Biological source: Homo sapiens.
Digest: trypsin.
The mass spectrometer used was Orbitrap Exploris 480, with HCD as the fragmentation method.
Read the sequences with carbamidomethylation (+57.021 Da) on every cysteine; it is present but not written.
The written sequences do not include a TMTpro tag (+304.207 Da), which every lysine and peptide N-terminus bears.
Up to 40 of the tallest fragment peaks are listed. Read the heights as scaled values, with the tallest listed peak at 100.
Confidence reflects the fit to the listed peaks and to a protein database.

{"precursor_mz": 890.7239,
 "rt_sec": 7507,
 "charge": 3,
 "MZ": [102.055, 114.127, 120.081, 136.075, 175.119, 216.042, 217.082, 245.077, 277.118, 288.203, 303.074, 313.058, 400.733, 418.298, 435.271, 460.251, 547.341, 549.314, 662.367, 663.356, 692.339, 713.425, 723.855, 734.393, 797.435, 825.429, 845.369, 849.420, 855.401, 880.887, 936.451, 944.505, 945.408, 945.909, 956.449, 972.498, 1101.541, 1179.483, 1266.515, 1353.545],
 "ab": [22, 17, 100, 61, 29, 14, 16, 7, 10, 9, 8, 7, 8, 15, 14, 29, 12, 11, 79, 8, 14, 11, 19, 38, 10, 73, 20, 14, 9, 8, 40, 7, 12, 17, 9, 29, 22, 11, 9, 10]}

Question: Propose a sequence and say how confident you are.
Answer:
#1 LEDYFETDSSY[Phospho]SDANNFIR (secure, 98%)

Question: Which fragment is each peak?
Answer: 120.081: F immonium | 662.367: b3 | 825.429: b4 | 136.075: Y immonium | 936.451: y8 | 734.393: y6 | 972.498: b5 | 175.119: y1 | 1101.541: b6 | 102.055: E immonium | 217.082: internal TD | 418.298: b1 | 216.042: Y(ph) immonium | 849.420: y7 | 435.271: y3 | 547.341: b2 | 1179.483: y9 | 549.314: y4 | 1353.545: y11 | 797.435: a4 | 277.118: internal FE | 288.203: y2 | 1266.515: y10 | 663.356: y5 | 245.077: internal ED | 944.505: a5

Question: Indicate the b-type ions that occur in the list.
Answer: b1, b2, b3, b4, b5 and b6.

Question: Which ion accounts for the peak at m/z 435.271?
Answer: It is y3 at m/z 435.271: the last 3 residues (FIR), charge 1+.